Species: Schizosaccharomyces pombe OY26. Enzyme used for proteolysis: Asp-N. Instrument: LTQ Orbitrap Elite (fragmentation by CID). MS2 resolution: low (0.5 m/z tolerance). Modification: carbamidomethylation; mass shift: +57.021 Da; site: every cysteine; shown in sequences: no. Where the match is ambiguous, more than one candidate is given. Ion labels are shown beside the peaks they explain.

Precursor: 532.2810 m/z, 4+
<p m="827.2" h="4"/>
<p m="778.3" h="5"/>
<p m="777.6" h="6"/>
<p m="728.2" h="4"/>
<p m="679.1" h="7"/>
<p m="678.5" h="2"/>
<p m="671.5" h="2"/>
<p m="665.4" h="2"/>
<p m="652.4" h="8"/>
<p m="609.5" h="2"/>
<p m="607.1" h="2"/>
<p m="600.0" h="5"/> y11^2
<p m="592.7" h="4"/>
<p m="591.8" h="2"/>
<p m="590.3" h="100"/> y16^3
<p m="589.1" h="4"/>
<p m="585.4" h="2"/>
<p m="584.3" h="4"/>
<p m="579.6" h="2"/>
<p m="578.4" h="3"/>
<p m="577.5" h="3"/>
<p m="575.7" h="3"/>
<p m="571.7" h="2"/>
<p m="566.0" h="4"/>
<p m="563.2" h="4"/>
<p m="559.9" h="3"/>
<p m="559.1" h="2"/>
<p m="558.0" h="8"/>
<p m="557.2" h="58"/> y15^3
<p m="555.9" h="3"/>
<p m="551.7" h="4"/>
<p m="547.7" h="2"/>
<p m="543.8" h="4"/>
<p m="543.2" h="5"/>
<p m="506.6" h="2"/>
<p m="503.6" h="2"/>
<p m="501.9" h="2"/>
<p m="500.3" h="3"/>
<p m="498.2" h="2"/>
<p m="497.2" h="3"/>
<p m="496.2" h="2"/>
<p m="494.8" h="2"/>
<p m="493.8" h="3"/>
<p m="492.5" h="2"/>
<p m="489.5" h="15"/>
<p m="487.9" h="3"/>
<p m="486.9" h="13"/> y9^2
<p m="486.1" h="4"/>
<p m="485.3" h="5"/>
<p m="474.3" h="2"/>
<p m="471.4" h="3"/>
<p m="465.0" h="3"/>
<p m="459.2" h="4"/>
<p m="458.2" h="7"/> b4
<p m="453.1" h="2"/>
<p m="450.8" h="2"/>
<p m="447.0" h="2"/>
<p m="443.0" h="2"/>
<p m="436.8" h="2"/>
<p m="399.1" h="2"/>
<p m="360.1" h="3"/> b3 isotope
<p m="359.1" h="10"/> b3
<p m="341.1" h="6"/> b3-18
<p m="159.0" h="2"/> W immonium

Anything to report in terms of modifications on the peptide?
None to report.

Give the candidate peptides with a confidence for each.
DGWVGREQILGEEARSKVP, 99%

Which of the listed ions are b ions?
b3 and b4.

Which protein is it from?
Probable mannosyl-oligosaccharide glucosidase (SPAC6G10.09, O14255), residues 442 to 460.

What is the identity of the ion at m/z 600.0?
The peak at m/z 600.0 comes from y11^2, that is, the last 11 residues (ILGEEARSKVP), charge 2+.